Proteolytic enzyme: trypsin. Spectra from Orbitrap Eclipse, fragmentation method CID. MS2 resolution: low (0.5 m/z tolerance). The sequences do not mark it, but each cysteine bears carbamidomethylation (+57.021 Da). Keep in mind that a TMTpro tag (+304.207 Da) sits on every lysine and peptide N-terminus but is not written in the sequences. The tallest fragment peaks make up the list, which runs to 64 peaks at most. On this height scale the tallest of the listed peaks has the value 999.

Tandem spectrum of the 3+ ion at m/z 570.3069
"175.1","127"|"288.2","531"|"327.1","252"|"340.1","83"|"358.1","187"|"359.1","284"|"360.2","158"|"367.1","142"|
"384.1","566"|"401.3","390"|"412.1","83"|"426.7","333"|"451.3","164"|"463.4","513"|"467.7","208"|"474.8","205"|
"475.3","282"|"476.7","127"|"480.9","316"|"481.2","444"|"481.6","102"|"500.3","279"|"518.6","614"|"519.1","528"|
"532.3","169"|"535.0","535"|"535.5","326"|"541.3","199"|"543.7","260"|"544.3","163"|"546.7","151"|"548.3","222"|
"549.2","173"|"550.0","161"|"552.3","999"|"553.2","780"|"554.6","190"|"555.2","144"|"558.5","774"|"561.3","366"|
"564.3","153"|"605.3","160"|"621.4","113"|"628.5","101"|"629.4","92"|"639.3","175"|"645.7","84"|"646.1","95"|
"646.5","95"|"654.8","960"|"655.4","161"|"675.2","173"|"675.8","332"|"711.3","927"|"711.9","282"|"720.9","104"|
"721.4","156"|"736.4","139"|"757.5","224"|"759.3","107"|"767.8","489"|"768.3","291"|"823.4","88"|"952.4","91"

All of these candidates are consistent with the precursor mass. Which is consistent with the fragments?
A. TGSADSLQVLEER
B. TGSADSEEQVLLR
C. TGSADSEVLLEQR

B, sequence TGSADSEEQVLLR.

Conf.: near certain, 99%
Marked peaks:
- 654.8: b10^2
- 711.3: b11^2
- 288.2: y2
- 463.4: b2
- 767.8: b12^2
- 401.3: y3
- 500.3: y4
- 757.5: y6
- 541.3: b8^2
- 532.3: b3-H2O or b8-H2O^2
- 605.3: b9^2
- 736.4: b5
- 175.1: y1
- 476.7: b7^2
- 621.4: b4
- 628.5: y5
- 952.4: b7
- 823.4: b6
- 412.1: b6^2